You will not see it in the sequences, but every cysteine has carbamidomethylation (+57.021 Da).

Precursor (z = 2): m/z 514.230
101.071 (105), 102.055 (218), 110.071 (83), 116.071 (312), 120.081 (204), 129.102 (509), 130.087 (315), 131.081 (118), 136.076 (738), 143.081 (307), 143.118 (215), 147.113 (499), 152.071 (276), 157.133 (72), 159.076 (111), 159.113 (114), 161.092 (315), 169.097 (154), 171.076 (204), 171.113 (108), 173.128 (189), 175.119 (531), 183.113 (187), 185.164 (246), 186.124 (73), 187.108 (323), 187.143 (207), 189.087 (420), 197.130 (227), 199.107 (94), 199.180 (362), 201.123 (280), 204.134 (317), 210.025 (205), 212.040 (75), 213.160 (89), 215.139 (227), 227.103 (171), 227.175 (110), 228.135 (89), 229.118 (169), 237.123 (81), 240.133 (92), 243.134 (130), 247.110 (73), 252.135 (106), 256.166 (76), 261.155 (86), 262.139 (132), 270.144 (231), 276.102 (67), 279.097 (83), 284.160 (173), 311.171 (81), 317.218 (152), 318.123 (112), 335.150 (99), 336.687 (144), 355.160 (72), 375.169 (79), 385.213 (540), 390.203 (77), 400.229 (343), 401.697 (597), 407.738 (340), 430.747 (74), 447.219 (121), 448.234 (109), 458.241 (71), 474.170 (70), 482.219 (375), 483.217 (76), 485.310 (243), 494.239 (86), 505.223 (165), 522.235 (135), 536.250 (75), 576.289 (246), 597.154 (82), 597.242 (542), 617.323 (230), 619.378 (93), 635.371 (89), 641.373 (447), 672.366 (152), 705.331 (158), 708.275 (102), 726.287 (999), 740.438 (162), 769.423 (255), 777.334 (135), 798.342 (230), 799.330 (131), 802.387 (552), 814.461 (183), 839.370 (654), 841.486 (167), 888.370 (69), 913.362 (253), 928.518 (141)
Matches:
* STLEDFCR - very high, 99%
Formula: C42H66N12O16S
Calculated mass: 1026.4440 Da
Bonds covered: 6 of 7
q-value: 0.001
Residues the ladder does not order: S1-T2
Marked peaks: 175.119 [y(1)] | 335.150 [y(2)] | 482.219 [y(3)] | 597.242 [y(4)] | 726.287 [y(5)] | 839.370 [y(6)] | 189.087 [b(2)] | 318.123 [y(2)-NH3] | 708.275 [y(5)-H2O] | 171.076 [b(2)-H2O] | 284.160 [b(3)-H2O] | 161.092 [a(2)] | 505.223 [precursor-H2O²⁺] | 102.055 [E immonium] | 120.081 [F immonium]
Further peaks fit a co-eluting peptide: LLPEQAAMR (2+), giving 227.175 [b(2)] | 448.234 [y(4)] | 576.289 [y(5)] | 705.331 [y(6)] | 802.387 [y(7)]

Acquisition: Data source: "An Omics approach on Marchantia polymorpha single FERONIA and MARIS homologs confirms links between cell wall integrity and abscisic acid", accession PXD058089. The sample was taken from Marchantia polymorpha. Sample details: run type: fraction series; material: thallus with rhizoids; pooled conditions: Tak-1, Tak-2, Mpfer-1, Mpmri-1; extract: strong cation exchange fractionation; fraction: SCX fraction 5. Digestion was done with trypsin. The instrument in this experiment was Q Exactive Plus; ions were fragmented by HCD.